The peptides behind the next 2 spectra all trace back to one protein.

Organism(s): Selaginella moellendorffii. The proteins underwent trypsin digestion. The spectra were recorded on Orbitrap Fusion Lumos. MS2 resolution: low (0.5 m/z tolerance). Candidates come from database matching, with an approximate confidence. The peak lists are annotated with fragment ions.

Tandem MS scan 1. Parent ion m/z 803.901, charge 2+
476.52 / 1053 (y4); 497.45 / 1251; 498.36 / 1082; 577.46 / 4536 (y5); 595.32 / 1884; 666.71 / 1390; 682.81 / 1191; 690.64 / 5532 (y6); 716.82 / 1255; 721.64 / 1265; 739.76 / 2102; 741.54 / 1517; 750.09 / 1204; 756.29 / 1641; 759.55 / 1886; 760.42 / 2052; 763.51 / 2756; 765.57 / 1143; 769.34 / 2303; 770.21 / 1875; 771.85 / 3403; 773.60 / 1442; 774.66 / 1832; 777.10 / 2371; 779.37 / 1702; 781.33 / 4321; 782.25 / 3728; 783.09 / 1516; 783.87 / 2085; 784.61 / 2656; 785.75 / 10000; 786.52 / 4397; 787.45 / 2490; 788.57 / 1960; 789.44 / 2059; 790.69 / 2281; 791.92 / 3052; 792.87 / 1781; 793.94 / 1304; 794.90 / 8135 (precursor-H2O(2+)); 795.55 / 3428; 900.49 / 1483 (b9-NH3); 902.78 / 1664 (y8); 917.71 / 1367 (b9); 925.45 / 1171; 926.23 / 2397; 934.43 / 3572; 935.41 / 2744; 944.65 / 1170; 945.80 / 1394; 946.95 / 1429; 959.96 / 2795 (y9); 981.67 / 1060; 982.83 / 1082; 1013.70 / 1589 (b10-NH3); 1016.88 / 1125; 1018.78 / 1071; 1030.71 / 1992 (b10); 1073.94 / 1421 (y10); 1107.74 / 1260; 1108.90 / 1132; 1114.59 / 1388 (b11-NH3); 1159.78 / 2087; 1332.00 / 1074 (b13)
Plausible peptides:
#1 SSDEDNGVLLTTVTR	99%

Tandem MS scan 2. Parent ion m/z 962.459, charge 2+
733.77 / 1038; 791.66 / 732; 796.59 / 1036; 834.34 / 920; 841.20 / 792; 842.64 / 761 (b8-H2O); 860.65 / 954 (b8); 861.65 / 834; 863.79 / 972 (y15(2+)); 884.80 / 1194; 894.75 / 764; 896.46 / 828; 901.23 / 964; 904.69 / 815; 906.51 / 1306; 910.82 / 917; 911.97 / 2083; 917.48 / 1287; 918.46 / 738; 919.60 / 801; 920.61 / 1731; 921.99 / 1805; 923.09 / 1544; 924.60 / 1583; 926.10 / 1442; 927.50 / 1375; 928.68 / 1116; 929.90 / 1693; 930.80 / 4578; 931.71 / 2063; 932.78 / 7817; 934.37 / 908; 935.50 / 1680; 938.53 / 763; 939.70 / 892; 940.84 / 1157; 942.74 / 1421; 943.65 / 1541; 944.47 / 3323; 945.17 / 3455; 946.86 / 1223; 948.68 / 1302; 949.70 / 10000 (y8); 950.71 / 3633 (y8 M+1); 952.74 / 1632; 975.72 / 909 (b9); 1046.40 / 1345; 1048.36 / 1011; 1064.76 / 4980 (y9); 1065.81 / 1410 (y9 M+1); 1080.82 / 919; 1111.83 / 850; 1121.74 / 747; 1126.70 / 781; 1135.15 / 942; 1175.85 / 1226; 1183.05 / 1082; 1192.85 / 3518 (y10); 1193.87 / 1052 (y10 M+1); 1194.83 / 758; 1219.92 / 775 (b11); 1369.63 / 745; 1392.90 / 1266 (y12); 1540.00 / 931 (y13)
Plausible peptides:
#1 TPSVM[+15.9949]SLQDPFTNESVR	99%

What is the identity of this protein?
Peroxin/Ferlin domain-containing protein (SELMODRAFT_447723, D8T1T1).